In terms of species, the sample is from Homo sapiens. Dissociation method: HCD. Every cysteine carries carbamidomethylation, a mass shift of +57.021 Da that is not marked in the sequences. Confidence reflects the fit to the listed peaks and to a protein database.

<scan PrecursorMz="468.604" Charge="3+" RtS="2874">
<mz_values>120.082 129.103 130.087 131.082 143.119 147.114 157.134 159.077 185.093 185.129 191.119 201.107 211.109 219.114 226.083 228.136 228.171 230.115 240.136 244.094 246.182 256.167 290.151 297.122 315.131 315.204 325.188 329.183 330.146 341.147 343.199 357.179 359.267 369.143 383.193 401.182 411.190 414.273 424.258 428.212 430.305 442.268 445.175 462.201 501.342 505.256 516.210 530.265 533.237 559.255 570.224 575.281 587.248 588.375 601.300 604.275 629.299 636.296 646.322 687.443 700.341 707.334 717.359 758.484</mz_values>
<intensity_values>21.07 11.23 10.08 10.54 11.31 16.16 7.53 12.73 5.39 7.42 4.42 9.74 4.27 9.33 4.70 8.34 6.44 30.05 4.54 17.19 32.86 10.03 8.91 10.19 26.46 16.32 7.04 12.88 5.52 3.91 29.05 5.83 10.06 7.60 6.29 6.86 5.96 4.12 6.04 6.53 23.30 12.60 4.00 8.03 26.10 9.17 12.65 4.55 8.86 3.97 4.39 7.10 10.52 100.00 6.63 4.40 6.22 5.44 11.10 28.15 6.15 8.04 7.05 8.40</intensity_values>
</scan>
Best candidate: INEAFAAVSAAIVK
Estimated probability: 99%
Cleavages seen: 12 of 13 | Protein: Acetyl-CoA acetyltransferase, cytosolic (ACAT2, Q9BWD1) | Protein positions: 320-333 | Measured neutral mass: 1402.790 Da | Order not fixed by the main ion series: I1-N2
Ions assigned:
  147.114 y1
  246.182 y2
  359.267 y3
  430.305 y4
  501.342 y5
  588.375 y6
  687.443 y7
  758.484 y8
  228.136 b2
  357.179 b3
  428.212 b4
  575.281 b5
  646.322 b6
  717.359 b7
  129.103 y1-H2O
  130.087 y1-NH3
  228.171 y2-H2O
  211.109 b2-NH3
  411.190 b4-NH3
  629.299 b6-NH3
  329.183 a3
  131.082 int. SA-CO
  157.134 int. AI-CO
  159.077 int. SA
  185.129 int. AI
  191.119 int. AF-CO
  219.114 int. AF
  226.083 int. NE-H2O
  230.115 int. SAA
  244.094 int. NE
  256.167 int. AAI
  290.151 int. AFA
  297.122 int. NEA-H2O
  315.131 int. NEA
  343.199 int. SAAI
  462.201 int. NEAF
  120.082 Imm-F